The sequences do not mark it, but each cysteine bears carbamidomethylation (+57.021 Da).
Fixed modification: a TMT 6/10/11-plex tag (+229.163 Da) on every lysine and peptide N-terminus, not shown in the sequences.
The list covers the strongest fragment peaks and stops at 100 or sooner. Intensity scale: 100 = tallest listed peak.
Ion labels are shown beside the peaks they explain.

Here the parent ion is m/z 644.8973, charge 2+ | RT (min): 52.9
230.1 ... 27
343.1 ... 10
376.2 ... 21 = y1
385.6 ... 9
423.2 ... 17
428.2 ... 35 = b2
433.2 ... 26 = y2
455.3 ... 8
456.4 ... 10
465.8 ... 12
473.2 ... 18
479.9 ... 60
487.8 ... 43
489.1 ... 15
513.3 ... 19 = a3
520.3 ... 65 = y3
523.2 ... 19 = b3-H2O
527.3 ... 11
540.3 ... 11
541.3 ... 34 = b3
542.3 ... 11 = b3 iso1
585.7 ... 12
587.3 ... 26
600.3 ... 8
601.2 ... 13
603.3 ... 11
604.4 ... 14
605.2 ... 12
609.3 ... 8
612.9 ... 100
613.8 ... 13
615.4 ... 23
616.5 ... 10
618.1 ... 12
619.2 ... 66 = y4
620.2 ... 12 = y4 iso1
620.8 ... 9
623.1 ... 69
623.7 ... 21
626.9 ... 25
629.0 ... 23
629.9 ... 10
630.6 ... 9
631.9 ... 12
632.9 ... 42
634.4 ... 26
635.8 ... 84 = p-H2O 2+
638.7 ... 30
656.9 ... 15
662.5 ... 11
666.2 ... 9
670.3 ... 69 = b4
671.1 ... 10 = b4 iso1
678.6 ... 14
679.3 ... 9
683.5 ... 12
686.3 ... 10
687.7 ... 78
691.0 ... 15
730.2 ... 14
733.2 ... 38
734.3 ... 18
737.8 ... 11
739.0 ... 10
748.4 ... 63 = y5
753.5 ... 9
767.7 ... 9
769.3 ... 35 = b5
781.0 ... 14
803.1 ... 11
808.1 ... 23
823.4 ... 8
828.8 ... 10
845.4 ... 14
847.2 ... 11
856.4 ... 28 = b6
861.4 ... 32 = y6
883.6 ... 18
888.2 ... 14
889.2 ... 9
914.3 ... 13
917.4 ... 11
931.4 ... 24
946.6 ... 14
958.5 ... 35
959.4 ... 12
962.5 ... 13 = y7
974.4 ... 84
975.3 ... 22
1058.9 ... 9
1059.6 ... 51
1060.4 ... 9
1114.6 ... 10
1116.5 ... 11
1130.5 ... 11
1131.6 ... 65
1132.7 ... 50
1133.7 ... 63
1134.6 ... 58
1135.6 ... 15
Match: PTIEVSGK - 0.99
Modifications: only the fixed ones
Calculated monoisotopic mass: 1287.7804 Da
Mass error: -0.3 ppm
Share of listed intensity explained: 27%
Bond coverage: 7 of 7
Observed mass: 1287.780 Da

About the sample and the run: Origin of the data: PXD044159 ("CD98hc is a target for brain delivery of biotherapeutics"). The specimen is from Homo sapiens. Proteins were cut into peptides with trypsin. MS instrument: Orbitrap Fusion | fragmentation: CID. MS2 resolution: low (0.5 m/z tolerance).